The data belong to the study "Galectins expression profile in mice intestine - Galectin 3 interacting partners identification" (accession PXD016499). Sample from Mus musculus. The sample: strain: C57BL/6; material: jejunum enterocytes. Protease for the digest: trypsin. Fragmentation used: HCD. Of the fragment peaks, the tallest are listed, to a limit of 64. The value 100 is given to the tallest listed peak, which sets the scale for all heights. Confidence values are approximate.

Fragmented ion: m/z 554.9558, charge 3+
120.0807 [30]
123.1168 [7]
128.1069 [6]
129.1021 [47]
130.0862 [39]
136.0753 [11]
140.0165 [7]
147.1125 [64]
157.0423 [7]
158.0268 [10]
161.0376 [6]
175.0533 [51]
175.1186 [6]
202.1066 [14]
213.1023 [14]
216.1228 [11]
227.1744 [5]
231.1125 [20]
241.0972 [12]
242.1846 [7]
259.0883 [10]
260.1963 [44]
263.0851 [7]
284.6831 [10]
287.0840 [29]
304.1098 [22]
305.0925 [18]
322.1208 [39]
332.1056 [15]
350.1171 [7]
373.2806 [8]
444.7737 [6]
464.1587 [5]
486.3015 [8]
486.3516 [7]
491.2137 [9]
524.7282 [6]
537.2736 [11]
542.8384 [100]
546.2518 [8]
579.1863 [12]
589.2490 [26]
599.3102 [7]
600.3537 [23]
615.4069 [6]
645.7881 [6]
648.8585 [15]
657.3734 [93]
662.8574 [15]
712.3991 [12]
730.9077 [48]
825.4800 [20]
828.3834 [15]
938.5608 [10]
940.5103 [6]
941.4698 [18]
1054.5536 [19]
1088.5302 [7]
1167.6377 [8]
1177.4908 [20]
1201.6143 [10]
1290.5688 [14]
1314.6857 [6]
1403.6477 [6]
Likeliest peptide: [Acetyl]-C[Carbamidomethyl]FNDLRAEELLLK
Confidence: 85%
Molecular formula: C73H119N19O23S
Error: +0.5 ppm
Bond coverage: 10 of 12
Species: Mus musculus
Observed mass: 1661.846 Da
Residues the ladder does not order: R6-E8
Fragment ions:
147.1125 → y1
260.1963 → y2
373.2806 → y3
615.4069 → y5
486.3015 → y8 2+
542.8384 → y9 2+
600.3537 → y10 2+
657.3734 → y11 2+
730.9077 → y12 2+
350.1171 → b2
464.1587 → b3
579.1863 → b4
524.7282 → b8 2+
1177.4908 → b9
589.2490 → b9 2+
1290.5688 → b10
645.7881 → b10 2+
1403.6477 → b11
129.1021 → y1-H2O
130.0862 → y1-NH3
242.1846 → y2-H2O
648.8585 → y11-NH3 2+
332.1056 → b2-H2O
175.0533 → a1
322.1208 → a2
227.1744 → internal LL
120.0807 → imm(F)